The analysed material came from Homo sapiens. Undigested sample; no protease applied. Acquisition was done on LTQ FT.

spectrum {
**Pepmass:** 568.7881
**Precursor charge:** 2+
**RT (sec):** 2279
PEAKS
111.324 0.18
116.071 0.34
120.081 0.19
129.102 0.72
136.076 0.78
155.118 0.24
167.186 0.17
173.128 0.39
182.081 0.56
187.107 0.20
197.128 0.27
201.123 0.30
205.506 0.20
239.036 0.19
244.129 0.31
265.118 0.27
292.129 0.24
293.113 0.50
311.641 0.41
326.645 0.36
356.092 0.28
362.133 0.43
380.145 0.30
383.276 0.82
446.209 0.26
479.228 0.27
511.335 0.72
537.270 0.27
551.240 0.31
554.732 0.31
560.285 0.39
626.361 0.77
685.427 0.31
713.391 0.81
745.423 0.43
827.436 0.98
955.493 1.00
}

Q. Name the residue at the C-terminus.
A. It is tyrosine (Y).

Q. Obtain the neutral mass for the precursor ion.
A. Multiplying (m/z − 1.00728) by 2 gives a neutral mass of 1135.562 Da.

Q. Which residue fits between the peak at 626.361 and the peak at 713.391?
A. Gap of 87.030 observed, consistent with residue mass 87.032 for serine (S).

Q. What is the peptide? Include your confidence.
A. RLIQDSNQY
Match confidence: confident
Other candidates: none

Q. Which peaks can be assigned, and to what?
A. 136.08 -> imm(Y); 182.08 -> y1; 292.13 -> y2-H2O; 293.11 -> y2-NH3; 383.28 -> b3; 511.34 -> b4; 626.36 -> b5; 713.39 -> b6; 827.44 -> b7; 955.49 -> b8

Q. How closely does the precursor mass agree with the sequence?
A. The error is -0.5 ppm relative to the theoretical m/z of 568.7884.

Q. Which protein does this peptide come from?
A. Unconventional myosin-Vc (MYO5C, Q9NQX4), residues 723 to 731.